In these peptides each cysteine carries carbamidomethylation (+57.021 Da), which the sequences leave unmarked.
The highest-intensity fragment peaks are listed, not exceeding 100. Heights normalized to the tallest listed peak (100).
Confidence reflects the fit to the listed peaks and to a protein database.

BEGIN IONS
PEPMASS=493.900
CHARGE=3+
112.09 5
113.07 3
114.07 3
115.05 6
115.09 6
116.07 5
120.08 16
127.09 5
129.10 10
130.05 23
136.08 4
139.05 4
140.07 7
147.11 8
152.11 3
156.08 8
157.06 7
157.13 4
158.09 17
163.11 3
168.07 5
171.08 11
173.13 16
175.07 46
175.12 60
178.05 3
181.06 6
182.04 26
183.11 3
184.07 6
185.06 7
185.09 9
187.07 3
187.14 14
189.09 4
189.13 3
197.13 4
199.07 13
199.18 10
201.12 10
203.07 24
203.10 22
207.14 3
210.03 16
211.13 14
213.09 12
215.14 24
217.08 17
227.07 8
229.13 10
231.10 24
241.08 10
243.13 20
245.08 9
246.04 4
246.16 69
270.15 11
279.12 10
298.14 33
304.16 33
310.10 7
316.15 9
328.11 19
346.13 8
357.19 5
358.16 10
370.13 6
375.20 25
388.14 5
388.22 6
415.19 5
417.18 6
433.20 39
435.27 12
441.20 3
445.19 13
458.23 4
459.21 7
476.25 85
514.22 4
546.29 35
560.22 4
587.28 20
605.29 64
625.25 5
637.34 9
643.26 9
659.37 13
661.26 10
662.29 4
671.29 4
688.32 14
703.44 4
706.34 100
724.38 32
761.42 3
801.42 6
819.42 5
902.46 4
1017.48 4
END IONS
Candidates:
- DSLEN[Deamidated]TLTETEAR, probability 98%
PTMs: deamidation on N5
Chemical formula: C59H98N16O28
Monoisotopic mass: 1478.6736 Da
Backbone bonds with an ion: 11 of 12
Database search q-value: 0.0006
Observed mass: 1478.678 Da
Order not fixed by the main ion series: D1-S2
What each peak is:
ion	m/z
immonium R-NH3	112.09
y1-NH3	158.09
int SL-CO	173.13
a2	175.07
y1	175.12
int SL-H2O	183.11
b2-H2O	185.06
int TL-CO	187.14
int N[Deamidated]T-CO	189.09
int TL-H2O	197.13
int N[Deamidated]T-H2O	199.07
int SL	201.12
b2	203.07
int TE-CO	203.10
int TE-H2O	213.09
int TL	215.14
int N[Deamidated]T	217.08
int EN[Deamidated]-H2O	227.07
y2-NH3	229.13
int TE	231.10
int LE	243.13
int EN[Deamidated]	245.08
y2	246.16
b3-H2O	298.14
b3	316.15
int EN[Deamidated]T-H2O	328.11
int EN[Deamidated]T	346.13
y3-H2O	357.19
int LEN[Deamidated]	358.16
y3	375.20
b4	445.19
y4-H2O	458.23
y4	476.25
b5	560.22
y5-H2O	587.28
y5	605.29
b6-H2O	643.26
b6	661.26
y6-H2O	688.32
y6	706.34
y7-H2O	801.42
y7	819.42
y8-H2O	902.46
y9-H2O	1017.48

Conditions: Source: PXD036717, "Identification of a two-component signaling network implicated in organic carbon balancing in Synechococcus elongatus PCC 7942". In terms of species, the sample is from Synechococcus elongatus PCC 7942 = FACHB-805. Conditions of this sample: strain: PCC 7942; material: cells; genotype: sucrose export strain (CscB-SPS); extract: streptavidin-enriched biotinylated proteins; comparison: RpaA-APEX2 bait versus parent strain without fusion. Protease: trypsin. Instrument = Q Exactive. Fragment m/z values are singly charged equivalents where a charge could be assigned, and as recorded otherwise.